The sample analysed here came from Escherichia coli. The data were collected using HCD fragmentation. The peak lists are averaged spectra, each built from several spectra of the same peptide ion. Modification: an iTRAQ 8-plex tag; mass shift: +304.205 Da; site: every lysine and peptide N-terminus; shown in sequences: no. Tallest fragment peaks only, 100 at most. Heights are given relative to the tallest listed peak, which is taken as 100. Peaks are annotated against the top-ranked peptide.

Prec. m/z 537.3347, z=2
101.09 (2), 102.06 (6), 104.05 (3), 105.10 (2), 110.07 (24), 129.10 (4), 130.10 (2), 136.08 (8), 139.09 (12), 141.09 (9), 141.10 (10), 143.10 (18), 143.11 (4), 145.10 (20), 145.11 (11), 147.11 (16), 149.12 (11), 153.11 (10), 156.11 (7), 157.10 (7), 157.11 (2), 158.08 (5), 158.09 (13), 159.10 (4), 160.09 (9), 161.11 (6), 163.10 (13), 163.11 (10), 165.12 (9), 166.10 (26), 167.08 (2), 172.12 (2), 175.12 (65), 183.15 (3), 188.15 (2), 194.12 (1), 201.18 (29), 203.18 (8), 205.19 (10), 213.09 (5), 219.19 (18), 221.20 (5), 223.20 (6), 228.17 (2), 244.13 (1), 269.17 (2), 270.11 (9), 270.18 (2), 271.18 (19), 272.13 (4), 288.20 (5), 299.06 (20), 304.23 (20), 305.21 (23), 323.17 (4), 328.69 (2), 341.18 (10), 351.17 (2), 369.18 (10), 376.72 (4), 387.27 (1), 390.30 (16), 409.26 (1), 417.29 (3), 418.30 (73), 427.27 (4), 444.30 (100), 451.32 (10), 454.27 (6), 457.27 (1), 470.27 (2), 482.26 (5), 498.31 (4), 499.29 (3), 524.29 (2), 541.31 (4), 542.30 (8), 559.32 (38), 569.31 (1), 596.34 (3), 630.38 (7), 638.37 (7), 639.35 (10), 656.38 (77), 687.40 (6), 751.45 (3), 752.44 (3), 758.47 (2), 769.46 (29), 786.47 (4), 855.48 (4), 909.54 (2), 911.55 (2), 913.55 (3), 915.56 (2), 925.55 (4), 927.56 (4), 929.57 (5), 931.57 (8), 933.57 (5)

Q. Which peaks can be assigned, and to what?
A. 175.12 y1, 288.20 y2, 387.27 y3, 444.30 y4, 559.32 y5, 656.38 y6, 328.69 y6++, 418.30 b1, 630.38 b3, 687.40 b4, 786.47 b5, 157.11 y1-H2O, 158.09 y1-NH3, 271.18 y2-NH3, 427.27 y4-NH3, 542.30 y5-NH3, 639.35 y6-NH3, 390.30 a1, 758.47 a5, 129.10 internal-GV-CO, 157.10 internal-GV, 213.09 internal-PN[+0.9840], 270.11 internal-PN[+0.9840]G, 270.18 internal-GVL, 272.13 internal-N[+0.9840]GV, 369.18 internal-PN[+0.9840]GV, 482.26 internal-PN[+0.9840]GVL, 305.21 intact tag

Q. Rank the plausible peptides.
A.
1) LPN[+0.9840]GVLR (confident, 99%)

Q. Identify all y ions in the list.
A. y1, y2, y3, y4, y5 and y6.

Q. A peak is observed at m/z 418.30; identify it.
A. The signal at m/z 418.30 is annotated b1: the first residue (L), charge 1+.